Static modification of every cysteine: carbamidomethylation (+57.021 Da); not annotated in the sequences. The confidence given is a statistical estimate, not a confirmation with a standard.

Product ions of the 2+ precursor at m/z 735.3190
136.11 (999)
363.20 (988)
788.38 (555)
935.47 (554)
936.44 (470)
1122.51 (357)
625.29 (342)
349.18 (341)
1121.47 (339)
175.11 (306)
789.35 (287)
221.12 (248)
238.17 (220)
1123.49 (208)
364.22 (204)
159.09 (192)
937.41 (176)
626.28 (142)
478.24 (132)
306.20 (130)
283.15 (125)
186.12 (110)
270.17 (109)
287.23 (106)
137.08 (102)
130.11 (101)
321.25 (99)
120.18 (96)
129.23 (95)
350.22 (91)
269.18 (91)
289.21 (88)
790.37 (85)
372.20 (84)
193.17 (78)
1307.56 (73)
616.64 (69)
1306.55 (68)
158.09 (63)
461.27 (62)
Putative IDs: {"YGQWFYFDGMR": "99%"}
Modified residues: none; Formula: C71H88N16O17S; Theoretical neutral mass: 1468.6234 Da; Matched intensity: 60%; Backbone bonds with an ion: 10 of 10; Observed mass: 1468.623 Da; Stretches of unproven order: none
Marked peaks: 120.18 (imm. F), 158.09 (y1-NH3), 159.09 (imm. W), 175.11 (y1), 193.17 (a2), 221.12 (b2), 289.21 (y2-NH3), 306.20 (y2), 321.25 (a3), 349.18 (b3), 350.22 (b3+i), 363.20 (y3), 364.22 (y3+i), 461.27 (y4-NH3), 478.24 (y4), 625.29 (y5), 626.28 (y5+i), 788.38 (y6), 789.35 (y6+i), 935.47 (y7), 1121.47 (y8), 1306.55 (y10)

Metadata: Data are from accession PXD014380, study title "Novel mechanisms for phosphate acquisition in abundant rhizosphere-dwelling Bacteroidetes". In terms of species, the sample is from Flavobacterium sp. 316. Sample conditions: strain: DSM2064 (UW101); treatment: phosphate replete; dose: 1.4 mM KH2PO4; medium: Minimal A medium with glucose. Digestion protease: trypsin. Instrument = Orbitrap Fusion ETD. The fragment scans are low resolution (about ±0.5 m/z).